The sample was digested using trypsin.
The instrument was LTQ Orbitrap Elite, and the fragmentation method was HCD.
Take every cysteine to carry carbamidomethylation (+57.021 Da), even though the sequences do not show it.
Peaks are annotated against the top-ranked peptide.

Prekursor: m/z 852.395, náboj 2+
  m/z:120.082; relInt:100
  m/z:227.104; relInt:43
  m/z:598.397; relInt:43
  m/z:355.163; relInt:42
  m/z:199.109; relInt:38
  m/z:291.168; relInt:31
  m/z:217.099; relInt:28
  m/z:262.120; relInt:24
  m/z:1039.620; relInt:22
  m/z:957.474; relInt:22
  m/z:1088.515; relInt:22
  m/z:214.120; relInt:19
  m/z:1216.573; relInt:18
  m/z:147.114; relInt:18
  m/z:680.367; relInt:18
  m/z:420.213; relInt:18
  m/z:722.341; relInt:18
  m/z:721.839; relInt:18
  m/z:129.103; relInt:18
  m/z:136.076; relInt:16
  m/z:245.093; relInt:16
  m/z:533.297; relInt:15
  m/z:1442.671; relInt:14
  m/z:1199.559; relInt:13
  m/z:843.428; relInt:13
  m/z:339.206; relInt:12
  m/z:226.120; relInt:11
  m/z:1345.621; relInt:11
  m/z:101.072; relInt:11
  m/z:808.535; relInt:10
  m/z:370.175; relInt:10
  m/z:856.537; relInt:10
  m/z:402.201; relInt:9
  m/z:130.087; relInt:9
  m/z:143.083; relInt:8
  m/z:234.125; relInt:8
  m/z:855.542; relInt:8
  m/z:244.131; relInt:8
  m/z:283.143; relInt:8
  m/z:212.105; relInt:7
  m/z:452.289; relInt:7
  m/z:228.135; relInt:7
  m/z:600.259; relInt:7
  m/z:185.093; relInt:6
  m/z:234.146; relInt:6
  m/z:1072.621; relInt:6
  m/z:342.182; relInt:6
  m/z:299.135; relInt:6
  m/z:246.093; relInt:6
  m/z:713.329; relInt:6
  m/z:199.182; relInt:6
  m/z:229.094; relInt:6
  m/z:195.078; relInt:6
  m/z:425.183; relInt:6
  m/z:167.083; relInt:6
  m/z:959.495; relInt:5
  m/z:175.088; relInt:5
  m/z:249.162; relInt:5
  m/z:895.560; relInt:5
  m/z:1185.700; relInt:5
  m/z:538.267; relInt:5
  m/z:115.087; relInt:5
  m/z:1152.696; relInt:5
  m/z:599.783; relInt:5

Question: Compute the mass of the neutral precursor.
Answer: Neutral mass: 1702.775 Da; formula: (m/z − 1.00728) × 2.

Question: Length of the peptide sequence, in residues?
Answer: Residues: 14.

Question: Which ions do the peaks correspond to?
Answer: {"147.114": "y1", "234.146": "y2", "291.168": "y3", "420.213": "y4", "533.297": "y5", "680.367": "y6", "843.428": "y7", "957.474": "y8", "1088.515": "y9", "1216.573": "y10", "1345.621": "y11", "1442.671": "y12", "721.839": "y12²⁺", "262.120": "b2", "129.103": "y1-H2O", "130.087": "y1-NH3", "402.201": "y4-H2O", "1199.559": "y10-NH3", "599.783": "y10-H2O²⁺", "713.329": "y12-NH3²⁺", "245.093": "b2-NH3", "234.125": "a2", "199.109": "int. PE-CO", "212.105": "int. NP", "227.104": "int. PE", "246.093": "int. MN", "355.163": "int. PEQ", "425.183": "int. NYF", "538.267": "int. NYFL", "101.072": "immonium Q", "120.082": "immonium F", "136.076": "immonium Y", "722.341": "y12²⁺ isotope"}

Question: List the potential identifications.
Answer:
  FNPEQMNYFLEGSK 99%